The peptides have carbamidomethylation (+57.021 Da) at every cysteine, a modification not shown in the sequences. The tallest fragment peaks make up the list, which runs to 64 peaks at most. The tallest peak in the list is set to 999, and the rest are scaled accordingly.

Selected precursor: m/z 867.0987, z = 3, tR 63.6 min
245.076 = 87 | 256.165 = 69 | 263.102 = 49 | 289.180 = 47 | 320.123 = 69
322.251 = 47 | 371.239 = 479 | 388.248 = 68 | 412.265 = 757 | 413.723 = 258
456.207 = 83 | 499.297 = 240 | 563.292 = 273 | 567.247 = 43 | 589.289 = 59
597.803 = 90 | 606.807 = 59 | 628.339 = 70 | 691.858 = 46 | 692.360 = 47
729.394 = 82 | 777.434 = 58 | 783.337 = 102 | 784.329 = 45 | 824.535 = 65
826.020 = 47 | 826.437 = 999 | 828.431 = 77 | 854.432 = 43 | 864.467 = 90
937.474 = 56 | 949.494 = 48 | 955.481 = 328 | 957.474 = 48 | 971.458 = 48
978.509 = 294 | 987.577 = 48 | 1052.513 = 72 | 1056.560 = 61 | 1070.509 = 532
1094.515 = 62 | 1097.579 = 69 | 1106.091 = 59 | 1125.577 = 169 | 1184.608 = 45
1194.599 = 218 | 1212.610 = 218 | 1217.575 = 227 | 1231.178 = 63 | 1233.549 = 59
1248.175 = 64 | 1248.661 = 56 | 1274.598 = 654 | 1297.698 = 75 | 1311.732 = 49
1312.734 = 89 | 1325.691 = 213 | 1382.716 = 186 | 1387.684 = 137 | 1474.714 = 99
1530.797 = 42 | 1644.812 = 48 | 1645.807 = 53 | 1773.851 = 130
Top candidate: [Carbamyl]-VLRPPGGGSNFSLGFDEPTEQPVR
Reliability: secure
Mods: carbamylation on the N-terminus; Chemical formula: C114H175N33O37; Calculated monoisotopic mass: 2598.2827 Da; Matched intensity: 84%; Bonds covered: 16 of 23; Taxon: Homo sapiens
Fragment assignments: 371.239 -> y3 +PVR, 499.297 -> y4 +Q, 628.339 -> y5 +E, 729.394 -> y6 +T, 826.437 -> y7 +P, 413.723 -> y7^2, 955.481 -> y8 +E, 1070.509 -> y9 +D, 1217.575 -> y10 +F, 1274.598 -> y11 +G, 1387.684 -> y12 +L, 1474.714 -> y13 +S, 1094.515 -> y21^2, 256.165 -> b2 +[Carbamyl]-VL, 412.265 -> b3 +R, 777.434 -> b8, 864.467 -> b9 +S, 978.509 -> b10 +N, 1125.577 -> b11 +F, 563.292 -> b11^2, 1212.610 -> b12 +S, 606.807 -> b12^2, 1325.691 -> b13 +L, 1382.716 -> b14 +G, 691.858 -> b14^2, 1644.812 -> b16 +FD, 1773.851 -> b17 +E, 937.474 -> y8-H2O, 1194.599 -> b12-H2O, 597.803 -> b12-H2O^2, 1097.579 -> a11, 1184.608 -> a12, 1297.698 -> a13, 245.076 -> int DE, 263.102 -> int FD, 320.123 -> int GFD, 456.207 -> int PTEQ, 692.360 -> b14^2 isotope, 1645.807 -> b16 isotope

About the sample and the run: The specimen is from Homo sapiens. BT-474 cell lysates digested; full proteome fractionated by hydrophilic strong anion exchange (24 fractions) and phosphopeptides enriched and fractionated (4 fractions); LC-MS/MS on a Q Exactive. The sample: strain: BT-474; material: cultured breast cancer cells; extract: full proteome, hydrophilic strong anion exchange fractionation; fraction: 9. Proteolysis: trypsin. For these spectra the fragmentation method was HCD.